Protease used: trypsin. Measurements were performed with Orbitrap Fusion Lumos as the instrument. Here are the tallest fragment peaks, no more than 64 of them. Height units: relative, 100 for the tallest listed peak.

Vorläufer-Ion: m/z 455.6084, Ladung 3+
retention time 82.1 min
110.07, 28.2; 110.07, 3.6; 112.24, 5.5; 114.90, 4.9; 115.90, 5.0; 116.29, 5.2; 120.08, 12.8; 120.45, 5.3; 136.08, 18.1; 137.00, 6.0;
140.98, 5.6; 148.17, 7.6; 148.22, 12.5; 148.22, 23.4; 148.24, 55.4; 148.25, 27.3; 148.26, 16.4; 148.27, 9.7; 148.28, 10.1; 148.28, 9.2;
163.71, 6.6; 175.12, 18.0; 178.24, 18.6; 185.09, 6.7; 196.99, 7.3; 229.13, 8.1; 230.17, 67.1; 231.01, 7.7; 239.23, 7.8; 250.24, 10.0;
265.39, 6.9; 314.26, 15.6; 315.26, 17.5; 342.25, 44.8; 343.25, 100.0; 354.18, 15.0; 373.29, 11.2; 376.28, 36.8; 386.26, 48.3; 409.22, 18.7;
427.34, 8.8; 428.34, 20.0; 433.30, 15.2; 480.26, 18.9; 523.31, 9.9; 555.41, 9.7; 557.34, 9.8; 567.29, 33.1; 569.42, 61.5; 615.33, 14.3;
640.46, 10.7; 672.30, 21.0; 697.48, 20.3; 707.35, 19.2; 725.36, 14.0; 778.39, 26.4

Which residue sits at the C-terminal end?
Arginine (R).

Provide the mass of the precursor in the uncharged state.
1363.803 Da, found by subtracting 1.00728 from the m/z and multiplying the difference by 3.

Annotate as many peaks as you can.
imm(Y) 136.08
y1 175.12
y2-NH3 229.13
intact tag 230.17
a1 315.26
b1 343.25
y7-H2O^2 354.18
y3 409.22
a2 428.34
y4 480.26
y5 567.29
b3 569.42
b4 640.46
b5 697.48
y7-H2O 707.35
y7 725.36
y8-H2O 778.39

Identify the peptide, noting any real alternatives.
(+229.16)-LIIAGTSAYAR
Confidence: high, 99%
Other candidates: nothing close

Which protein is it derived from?
Serine hydroxymethyltransferase (SHMT2, A0ABI7YGU1), residues 548 to 558.

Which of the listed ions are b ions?
b1, b3, b4 and b5.

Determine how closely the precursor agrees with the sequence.
The deviation from the calculated m/z of 455.6082 is +0.5 ppm.